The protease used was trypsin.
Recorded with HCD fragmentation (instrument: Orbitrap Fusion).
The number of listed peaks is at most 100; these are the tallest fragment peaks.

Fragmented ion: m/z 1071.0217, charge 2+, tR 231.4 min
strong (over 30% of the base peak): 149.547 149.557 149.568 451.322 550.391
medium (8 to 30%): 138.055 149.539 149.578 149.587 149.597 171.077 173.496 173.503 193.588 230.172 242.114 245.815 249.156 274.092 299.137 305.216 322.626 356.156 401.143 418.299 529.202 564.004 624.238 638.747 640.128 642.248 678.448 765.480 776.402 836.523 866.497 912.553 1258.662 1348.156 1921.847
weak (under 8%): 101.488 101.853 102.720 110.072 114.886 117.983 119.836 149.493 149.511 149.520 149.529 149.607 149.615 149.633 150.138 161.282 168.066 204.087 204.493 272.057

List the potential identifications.
1) [Acetyl]-AGAGGGNDIQWC[Carbamidomethyl]FSQVK[TMTpro] | very strong

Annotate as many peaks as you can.
171.077 [b2], 242.114 [b3], 299.137 [b4], 305.216 [whole tag], 356.156 [b5], 451.322 [y1], 550.391 [y2], 624.238 [b8-H2O], 642.248 [b8], 678.448 [y3], 765.480 [y4], 912.553 [y5], 1258.662 [y7]

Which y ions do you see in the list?
y1, y2, y3, y4, y5 and y7.